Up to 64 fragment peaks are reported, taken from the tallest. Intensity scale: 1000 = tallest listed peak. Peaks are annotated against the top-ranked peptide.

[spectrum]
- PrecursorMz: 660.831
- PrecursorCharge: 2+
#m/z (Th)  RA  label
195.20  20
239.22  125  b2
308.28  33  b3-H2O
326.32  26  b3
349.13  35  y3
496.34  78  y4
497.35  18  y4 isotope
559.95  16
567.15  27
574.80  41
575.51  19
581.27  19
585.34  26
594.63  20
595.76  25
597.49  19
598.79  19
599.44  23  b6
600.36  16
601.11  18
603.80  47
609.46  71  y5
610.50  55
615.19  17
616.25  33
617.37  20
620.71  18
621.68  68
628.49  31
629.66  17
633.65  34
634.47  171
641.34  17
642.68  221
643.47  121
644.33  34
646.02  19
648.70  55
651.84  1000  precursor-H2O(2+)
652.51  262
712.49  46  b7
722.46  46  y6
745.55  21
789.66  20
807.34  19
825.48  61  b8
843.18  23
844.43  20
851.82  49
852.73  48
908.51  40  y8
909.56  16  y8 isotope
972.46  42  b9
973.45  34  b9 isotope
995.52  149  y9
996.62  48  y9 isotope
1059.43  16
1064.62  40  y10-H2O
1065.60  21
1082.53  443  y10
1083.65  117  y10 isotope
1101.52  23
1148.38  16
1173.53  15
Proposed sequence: THSSGEILFSSR - firm, 99%
Modified residues: none
Elemental formula: C56H89N17O20
Monoisotopic mass: 1319.6470 Da
Intensity explained: 58%
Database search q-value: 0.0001
Observed mass: 1319.647 Da
Order not shown by the fragments: T1-H2, G5-E6, S10-R12

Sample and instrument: The study covers Bathymodiolus thermophilus and Bathymodiolus azoricus. The sample: material: gill tissue. The protease used was trypsin. Fragment tolerance: 0.5 m/z.